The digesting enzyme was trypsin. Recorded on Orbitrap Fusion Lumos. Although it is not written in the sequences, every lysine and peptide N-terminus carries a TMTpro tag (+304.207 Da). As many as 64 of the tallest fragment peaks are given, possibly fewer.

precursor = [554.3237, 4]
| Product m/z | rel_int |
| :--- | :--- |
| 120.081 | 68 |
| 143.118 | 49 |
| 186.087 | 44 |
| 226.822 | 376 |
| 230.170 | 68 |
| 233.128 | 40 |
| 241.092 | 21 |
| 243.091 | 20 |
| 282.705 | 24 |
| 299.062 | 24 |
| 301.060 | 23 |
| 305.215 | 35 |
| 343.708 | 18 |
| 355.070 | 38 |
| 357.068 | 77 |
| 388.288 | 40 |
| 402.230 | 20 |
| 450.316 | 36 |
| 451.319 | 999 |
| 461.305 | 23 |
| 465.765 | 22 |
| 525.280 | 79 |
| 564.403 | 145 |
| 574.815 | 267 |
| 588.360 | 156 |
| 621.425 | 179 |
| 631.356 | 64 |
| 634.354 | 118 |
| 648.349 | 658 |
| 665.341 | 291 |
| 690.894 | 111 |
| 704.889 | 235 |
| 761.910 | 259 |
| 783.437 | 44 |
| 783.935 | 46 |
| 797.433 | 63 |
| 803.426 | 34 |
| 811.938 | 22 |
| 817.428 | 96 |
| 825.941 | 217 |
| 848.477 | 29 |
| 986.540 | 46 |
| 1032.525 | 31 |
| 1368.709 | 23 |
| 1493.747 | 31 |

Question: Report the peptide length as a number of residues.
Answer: Peptide length = 15 residues.

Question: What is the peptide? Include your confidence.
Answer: SASDIRDVFINAGIK (99%)

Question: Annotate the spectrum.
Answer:
- imm(F), 120.08
- internal-NA, 186.09
- y2²⁺, 282.71
- intact tag, 305.22
- y1, 451.32
- b7²⁺, 525.28
- y2, 564.40
- b8²⁺, 574.82
- y3, 621.43
- b9²⁺, 648.35
- b4, 665.34
- b10²⁺, 704.89
- b11²⁺, 761.91
- b12²⁺, 797.43
- b13-NH3²⁺, 817.43
- b13²⁺, 825.94
- b7-NH3, 1032.53

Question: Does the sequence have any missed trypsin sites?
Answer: n = 1; after R6.

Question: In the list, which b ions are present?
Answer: b4, b7, b8, b9, b10, b11, b12 and b13.

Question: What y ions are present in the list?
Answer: y1, y2 and y3.

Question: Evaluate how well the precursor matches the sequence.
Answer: Calc. m/z 554.3239, error -0.4 ppm.